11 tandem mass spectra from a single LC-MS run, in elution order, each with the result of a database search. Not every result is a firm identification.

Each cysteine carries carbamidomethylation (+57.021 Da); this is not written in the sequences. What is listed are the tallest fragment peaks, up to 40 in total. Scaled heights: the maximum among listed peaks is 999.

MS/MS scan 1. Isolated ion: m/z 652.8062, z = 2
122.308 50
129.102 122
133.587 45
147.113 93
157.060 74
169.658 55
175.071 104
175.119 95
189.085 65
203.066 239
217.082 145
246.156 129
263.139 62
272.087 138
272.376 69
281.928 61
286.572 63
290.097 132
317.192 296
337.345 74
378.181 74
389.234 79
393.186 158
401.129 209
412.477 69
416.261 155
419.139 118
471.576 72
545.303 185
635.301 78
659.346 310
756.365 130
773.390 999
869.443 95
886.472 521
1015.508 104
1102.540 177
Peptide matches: no peptide assigned
Observed mass: 1303.598 Da

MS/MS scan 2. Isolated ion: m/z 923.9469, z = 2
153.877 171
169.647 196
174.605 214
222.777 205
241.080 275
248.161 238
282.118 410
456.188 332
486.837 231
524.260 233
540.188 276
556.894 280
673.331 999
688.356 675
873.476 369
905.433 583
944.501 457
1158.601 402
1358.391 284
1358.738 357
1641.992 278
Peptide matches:
- EEETSIDVAGKPN(+0.98)EVTK | good
Formula: C77H127N19O33
Share of listed intensity explained: 37%
Observed mass: 1845.879 Da
Ions assigned:
688.356 → y6
944.501 → y9
1158.601 → y11
873.476 → y8
1358.738 → y13
241.080 → b2-H2O
248.161 → y2

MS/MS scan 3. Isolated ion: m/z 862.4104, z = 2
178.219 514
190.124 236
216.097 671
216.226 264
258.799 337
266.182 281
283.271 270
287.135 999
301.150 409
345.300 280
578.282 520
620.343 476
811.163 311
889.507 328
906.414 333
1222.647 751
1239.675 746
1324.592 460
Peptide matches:
- SQALSGCEISISNETK | good
Formula: C69H118N20O29S
Share of listed intensity explained: 32%
Observed mass: 1722.806 Da
Ions assigned:
287.135 → b3
216.097 → b2
578.282 → y5
1324.592 → y12

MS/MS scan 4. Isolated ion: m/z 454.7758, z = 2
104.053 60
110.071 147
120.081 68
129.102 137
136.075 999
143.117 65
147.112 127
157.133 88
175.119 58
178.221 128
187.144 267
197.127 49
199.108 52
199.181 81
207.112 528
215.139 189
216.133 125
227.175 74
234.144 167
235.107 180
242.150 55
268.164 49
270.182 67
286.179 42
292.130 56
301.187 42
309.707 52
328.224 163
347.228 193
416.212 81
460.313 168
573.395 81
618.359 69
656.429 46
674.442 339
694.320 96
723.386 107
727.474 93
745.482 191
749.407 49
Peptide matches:
- YATIILSK | firm
Formula: C43H73N9O12
Share of listed intensity explained: 75%
Observed mass: 907.537 Da
Ions assigned:
136.075 → imm(Y)
207.112 → a2
674.442 → y6
187.144 → int TI-CO
347.228 → y3
745.482 → y7
215.139 → int TI
235.107 → b2
460.313 → y4
234.144 → y2
328.224 → int TII
129.102 → y1-H2O
147.112 → y1
216.133 → y2-H2O
727.474 → y7-H2O
199.181 → int II-CO
573.395 → y5
227.175 → int II
197.127 → int TI-H2O
656.429 → y6-H2O

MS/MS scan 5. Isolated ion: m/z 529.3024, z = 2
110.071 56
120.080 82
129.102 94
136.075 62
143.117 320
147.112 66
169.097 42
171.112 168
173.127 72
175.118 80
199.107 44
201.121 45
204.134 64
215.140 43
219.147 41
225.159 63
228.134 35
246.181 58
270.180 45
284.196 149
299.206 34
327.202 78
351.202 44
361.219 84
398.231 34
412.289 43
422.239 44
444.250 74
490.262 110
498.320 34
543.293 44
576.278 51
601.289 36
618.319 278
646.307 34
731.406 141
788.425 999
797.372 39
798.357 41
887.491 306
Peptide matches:
- GLVGLQESVR | firm
Formula: C45H80N14O15
Share of listed intensity explained: 66%
Observed mass: 1056.590 Da
Ions assigned:
788.425 → y7
143.117 → a2
887.491 → y8
618.319 → y5
171.112 → b2
731.406 → y6
490.262 → y4
361.219 → y3
175.118 → y1
327.202 → b4
444.250 → y8^2+
270.180 → b3
601.289 → y5-NH3
299.206 → a4

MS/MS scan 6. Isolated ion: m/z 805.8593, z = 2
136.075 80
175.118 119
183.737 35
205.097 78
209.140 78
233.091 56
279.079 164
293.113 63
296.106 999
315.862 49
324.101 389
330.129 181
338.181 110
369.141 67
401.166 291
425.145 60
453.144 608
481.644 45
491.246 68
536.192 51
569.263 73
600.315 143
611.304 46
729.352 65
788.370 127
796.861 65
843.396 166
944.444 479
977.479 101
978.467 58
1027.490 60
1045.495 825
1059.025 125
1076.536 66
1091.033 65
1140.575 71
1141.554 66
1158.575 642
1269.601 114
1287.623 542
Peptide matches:
- CYELTTNEYVYR | firm
Formula: C71H103N17O24S
Share of listed intensity explained: 76%
Observed mass: 1609.704 Da
Ions assigned:
296.106 → a2
1045.495 → y8
1158.575 → y9
453.144 → b3
1287.623 → y10
944.444 → y7
324.101 → b2
843.396 → y6
600.315 → y4
175.118 → y1
1269.601 → y10-H2O
338.181 → y2
136.075 → imm(Y)
1140.575 → y9-H2O
1141.554 → y9-NH3
796.861 → parent-H2O^2+
729.352 → y5
293.113 → int YE
1027.490 → y8-H2O
425.145 → a3

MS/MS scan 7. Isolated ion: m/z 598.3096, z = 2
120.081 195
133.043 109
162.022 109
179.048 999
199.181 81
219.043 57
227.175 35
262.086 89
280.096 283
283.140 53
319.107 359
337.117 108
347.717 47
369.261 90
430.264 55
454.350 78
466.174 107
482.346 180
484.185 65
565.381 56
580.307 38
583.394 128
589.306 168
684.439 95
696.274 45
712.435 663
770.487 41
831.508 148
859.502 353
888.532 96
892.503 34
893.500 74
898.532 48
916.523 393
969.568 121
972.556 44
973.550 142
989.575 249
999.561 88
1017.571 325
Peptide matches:
- RIVITEFGTC | firm
Formula: C52H86N14O16S
Share of listed intensity explained: 85%
Observed mass: 1194.605 Da
Ions assigned:
179.048 → y1
712.435 → b6
916.523 → b8
319.107 → y3-H2O
859.502 → b7
1017.571 → b9
280.096 → y2
989.575 → a9
120.081 → imm(F)
482.346 → b4
589.306 → parent-H2O^2+
831.508 → a7
583.394 → b5
133.043 → imm(C(cam))
337.117 → y3
466.174 → y4-H2O
888.532 → a8
684.439 → a6
369.261 → b3
262.086 → y2-H2O
999.561 → b9-H2O
454.350 → a4
484.185 → y4
565.381 → b5-H2O
347.717 → b6-H2O^2+

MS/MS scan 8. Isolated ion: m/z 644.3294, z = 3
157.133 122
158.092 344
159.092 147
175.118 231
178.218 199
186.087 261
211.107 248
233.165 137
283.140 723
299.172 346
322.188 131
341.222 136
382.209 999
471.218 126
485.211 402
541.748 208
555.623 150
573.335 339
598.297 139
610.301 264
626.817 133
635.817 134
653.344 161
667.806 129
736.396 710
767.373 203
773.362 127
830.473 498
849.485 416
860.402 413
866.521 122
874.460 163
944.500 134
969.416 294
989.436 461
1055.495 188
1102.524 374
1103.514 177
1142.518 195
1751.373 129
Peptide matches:
- LN(-17.03)GPQDHSHLLYSTIPR | speculative
- LNGPQ(-17.03)DHSHLLYSTIPR | speculative
Observed mass: 1929.966 Da
Ions assigned for the leading candidate:
283.140 → int GPQ
736.396 → y6
849.485 → y7
485.211 → b9^2+
158.092 → y1-NH3
573.335 → y5
969.416 → b9
211.107 → b2
175.118 → y1
541.748 → b10^2+
598.297 → b11^2+

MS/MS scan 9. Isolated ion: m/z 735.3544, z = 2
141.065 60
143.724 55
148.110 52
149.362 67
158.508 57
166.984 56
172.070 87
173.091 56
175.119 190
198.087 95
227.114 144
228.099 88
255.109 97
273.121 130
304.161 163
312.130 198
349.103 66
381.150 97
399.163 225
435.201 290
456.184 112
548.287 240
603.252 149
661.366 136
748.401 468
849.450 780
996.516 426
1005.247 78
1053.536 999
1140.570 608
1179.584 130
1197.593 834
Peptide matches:
- GGGTGSGFTSLLMER | firm
Formula: C61H100N18O22S
Share of listed intensity explained: 87%
Observed mass: 1468.694 Da
Ions assigned:
1053.536 → y9
1197.593 → y11
849.450 → y7
1140.570 → y10
748.401 → y6
996.516 → y8
435.201 → y3
548.287 → y4
399.163 → b6-H2O
312.130 → b5-H2O
175.119 → y1
304.161 → y2
603.252 → b8-H2O
661.366 → y5
273.121 → b4
1179.584 → y11-H2O
456.184 → b7-H2O
255.109 → b4-H2O
172.070 → b3

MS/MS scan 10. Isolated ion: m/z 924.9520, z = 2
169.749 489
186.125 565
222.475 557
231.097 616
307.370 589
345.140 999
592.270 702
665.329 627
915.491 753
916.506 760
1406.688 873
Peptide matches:
- TENVFVDEPLIHATTY | good
Formula: C84H125N19O28
Share of listed intensity explained: 41%
Observed mass: 1847.889 Da
Ions assigned:
345.140 → b3
915.491 → y8
592.270 → y5
231.097 → b2

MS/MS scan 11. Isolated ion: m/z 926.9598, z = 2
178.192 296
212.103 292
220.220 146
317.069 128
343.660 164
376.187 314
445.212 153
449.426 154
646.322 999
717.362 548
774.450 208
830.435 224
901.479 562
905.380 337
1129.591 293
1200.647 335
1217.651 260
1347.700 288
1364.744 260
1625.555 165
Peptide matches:
- ASAEFFADIALAPMEAAK | good
Formula: C84H129N19O26S
Share of listed intensity explained: 58%
Observed mass: 1851.905 Da
Ions assigned:
646.322 → y6
901.479 → y9
717.362 → y7
1200.647 → y12
1129.591 → y11
212.103 → b3-H2O
1347.700 → y13
830.435 → y8

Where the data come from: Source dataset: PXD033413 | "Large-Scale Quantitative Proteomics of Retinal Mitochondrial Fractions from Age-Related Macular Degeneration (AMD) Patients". The analysed material came from Homo sapiens. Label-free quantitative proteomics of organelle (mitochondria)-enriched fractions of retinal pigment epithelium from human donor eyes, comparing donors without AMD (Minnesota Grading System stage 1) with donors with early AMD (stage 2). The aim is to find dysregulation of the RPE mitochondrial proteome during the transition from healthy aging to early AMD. Conditions of this sample: material: retinal pigment epithelium, organelle-enriched fraction; clinical group: early AMD (Minnesota Grading System stage 2). Proteins were digested with trypsin. Data acquired on Orbitrap Fusion Lumos.